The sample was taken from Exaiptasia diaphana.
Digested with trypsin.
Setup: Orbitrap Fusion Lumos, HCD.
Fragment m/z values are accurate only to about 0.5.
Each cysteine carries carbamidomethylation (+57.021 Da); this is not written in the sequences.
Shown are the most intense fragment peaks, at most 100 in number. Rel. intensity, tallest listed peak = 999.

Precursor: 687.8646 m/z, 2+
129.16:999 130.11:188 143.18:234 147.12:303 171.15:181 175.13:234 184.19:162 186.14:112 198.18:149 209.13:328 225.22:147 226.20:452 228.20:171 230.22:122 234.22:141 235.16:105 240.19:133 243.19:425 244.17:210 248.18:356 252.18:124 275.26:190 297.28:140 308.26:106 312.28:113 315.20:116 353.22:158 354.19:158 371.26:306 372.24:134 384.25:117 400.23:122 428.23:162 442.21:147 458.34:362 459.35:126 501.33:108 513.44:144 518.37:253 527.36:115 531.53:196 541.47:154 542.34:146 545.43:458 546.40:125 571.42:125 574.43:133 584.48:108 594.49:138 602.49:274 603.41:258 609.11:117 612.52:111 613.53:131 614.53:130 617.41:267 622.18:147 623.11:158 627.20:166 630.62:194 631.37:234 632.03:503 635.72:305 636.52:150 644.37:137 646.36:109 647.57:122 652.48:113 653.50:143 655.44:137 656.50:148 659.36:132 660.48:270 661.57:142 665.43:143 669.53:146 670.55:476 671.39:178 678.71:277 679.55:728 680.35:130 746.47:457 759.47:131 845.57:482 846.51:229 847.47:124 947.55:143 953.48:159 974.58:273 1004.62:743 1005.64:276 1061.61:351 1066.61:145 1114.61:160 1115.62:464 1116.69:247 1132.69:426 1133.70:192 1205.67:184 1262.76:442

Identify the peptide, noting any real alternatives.
NKQGTSVDSPITK [99%]

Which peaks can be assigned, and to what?
y1-18 = 129.16, y1 = 147.12, b2-18 = 225.22, b2-17 = 226.20, y2-18 = 230.22, b2 = 243.19, y2 = 248.18, b3-18 = 353.22, b3-17 = 354.19, b3 = 371.26, a4 = 400.23, b4 = 428.23, y4 = 458.34, y4 M+1 = 459.35, a5 = 501.33, y5-18 = 527.36, y5 = 545.43, y5 M+1 = 546.40, y6 = 660.48, y6 M+1 = 661.57, y7 = 759.47, y8 = 846.51, y8 M+1 = 847.47, y9 = 947.55, y10 = 1004.62, y10 M+1 = 1005.64, y11-18 = 1114.61, y11-17 = 1115.62, y11-17 M+1 = 1116.69, y11 = 1132.69, y11 M+1 = 1133.70

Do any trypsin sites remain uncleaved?
The peptide has 1, after K2.